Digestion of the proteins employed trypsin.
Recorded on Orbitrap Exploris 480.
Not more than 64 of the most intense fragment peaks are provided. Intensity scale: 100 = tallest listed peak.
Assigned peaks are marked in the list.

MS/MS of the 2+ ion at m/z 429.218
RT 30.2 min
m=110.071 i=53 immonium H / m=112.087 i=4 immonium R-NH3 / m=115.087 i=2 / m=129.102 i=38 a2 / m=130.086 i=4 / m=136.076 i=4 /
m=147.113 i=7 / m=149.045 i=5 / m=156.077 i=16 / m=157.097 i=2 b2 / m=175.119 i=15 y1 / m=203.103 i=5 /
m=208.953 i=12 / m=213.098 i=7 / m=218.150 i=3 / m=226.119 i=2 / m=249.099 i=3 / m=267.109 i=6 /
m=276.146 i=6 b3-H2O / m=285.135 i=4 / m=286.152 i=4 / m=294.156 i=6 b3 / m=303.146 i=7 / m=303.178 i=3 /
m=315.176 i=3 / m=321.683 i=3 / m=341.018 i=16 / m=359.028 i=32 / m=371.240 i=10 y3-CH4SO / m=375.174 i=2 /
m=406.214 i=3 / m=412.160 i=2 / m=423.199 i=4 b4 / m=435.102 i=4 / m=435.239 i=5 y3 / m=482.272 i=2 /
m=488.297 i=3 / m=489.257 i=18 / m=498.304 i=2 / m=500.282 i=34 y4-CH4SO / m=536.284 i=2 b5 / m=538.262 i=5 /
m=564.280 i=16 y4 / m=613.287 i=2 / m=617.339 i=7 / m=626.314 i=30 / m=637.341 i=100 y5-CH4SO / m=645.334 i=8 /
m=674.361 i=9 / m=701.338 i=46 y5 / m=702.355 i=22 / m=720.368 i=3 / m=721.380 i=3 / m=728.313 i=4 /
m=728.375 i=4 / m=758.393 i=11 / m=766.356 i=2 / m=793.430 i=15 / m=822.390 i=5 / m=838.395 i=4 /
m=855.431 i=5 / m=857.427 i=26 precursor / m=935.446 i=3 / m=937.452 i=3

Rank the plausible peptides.
GVHEIM(ox)R
Match confidence: 0.99

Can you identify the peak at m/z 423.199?
m/z 423.199 = b4; the first 4 residues (GVHE), charge 1+.

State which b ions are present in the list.
b2, b3, b4 and b5.